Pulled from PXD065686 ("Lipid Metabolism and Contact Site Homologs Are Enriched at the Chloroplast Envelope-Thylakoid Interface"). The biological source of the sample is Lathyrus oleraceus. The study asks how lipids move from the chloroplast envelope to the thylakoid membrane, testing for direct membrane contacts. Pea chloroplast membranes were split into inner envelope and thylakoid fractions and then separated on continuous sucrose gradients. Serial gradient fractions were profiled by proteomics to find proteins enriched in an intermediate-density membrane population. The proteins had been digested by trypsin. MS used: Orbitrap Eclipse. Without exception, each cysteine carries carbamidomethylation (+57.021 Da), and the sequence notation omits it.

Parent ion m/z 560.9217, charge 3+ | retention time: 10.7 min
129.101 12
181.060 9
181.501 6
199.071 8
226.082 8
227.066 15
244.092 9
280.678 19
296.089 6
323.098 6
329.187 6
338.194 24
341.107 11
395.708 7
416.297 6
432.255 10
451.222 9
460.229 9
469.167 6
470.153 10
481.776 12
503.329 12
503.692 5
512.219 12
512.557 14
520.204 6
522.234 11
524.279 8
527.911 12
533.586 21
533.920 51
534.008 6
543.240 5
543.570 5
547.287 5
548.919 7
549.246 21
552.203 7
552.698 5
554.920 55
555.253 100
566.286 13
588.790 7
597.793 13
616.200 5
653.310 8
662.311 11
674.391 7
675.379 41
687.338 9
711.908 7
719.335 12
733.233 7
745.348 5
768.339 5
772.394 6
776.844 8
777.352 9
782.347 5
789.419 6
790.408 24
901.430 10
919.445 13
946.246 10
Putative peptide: QDNEM[Oxidation]KEDN[Deamidated]GSIRK
Estimated confidence: firm
Modified residues: oxidation on M5 and deamidation on N9
Elemental formula: C65H109N21O29S
Theoretical neutral mass: 1679.7421 Da
Share of listed intensity explained: 65%
Source protein: AB hydrolase-1 domain-containing protein (KIW84_052192, A0A9D4WPN5)
Protein positions: 253-266
Protein's organism: Pisum sativum
Neutral mass: 1679.743 Da
Order not shown by the fragments: I12-K14
Assigned peaks: 129.101 [y1-H2O]; 226.082 [b2-H2O]; 227.066 [b2-NH3]; 244.092 [b2]; 280.678 [y5^2]; 329.187 [y6-H2O^2]; 338.194 [y6^2]; 341.107 [b3-NH3]; 395.708 [y7^2]; 416.297 [y3]; 451.222 [y8-H2O^2]; 460.229 [y8^2]; 469.167 [b4-H2O]; 470.153 [b4-NH3]; 503.329 [y4]; 503.692 [b8^2]; 520.204 [internal-M[Oxidation]KED]; 524.279 [y9^2]; 552.203 [b9-H2O^2]; 552.698 [b9-NH3^2]; 554.920 [precursor-H2O^3]; 555.253 [precursor-NH3^3]; 588.790 [y10-H2O^2]; 597.793 [y10^2]; 616.200 [b5-H2O]; 653.310 [y11-H2O^2]; 662.311 [y11^2]; 675.379 [y6]; 687.338 [y12-CH4SO^2]; 719.335 [y12^2]; 768.339 [y13-NH3^2]; 772.394 [y7-H2O]; 776.844 [y13^2]; 777.352 [y13^2 M+1]; 790.408 [y7]; 901.430 [y8-H2O]; 919.445 [y8]